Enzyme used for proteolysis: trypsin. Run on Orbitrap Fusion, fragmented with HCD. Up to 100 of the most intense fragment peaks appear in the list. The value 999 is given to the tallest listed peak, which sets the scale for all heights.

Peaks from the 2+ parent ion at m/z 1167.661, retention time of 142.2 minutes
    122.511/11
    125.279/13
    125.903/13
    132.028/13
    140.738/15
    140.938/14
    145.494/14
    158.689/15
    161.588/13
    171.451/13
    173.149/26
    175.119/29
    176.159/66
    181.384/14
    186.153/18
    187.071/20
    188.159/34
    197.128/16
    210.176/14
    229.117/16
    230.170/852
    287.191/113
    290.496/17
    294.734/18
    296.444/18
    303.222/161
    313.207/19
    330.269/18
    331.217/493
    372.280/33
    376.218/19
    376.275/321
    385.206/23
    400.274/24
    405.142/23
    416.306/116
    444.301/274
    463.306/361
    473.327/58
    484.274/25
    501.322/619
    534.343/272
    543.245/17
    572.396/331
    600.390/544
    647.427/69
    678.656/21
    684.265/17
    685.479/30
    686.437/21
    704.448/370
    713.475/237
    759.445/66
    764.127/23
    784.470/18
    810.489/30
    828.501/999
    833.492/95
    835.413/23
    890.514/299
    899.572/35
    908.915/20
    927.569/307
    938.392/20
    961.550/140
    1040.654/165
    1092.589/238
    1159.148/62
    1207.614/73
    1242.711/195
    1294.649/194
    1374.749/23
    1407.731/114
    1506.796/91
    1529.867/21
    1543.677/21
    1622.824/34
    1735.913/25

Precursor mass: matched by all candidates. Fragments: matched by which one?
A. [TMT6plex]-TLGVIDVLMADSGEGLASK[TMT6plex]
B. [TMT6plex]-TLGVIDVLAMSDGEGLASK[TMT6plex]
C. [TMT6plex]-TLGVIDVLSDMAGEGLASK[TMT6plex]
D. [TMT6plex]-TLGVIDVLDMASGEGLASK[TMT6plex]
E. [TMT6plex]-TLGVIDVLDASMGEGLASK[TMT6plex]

C ([TMT6plex]-TLGVIDVLSDMAGEGLASK[TMT6plex]). Matched b and y ion counts: 20 for A, 20 for B, 22 for C, 18 for D and 18 for E.

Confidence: 90%
Annotation:
mz,ion
187.07,GE internal
229.12,ID internal
230.17,whole tag
303.22,a1
331.22,b1
376.28,y1
385.21,GVID internal
405.14,SDMA internal
416.31,a2
444.30,b2
463.31,y2
473.33,a3
501.32,b3
534.34,y3
572.40,a4
600.39,b4
647.43,y4
685.48,a5
686.44,y5-H2O
704.45,y5
713.48,b5
810.49,b6-H2O
828.50,b6
833.49,y6
890.51,y7
899.57,a7
927.57,b7
961.55,y8
1040.65,b8
1092.59,y9
1207.61,y10
1242.71,b10
1294.65,y11
1407.73,y12
1506.80,y13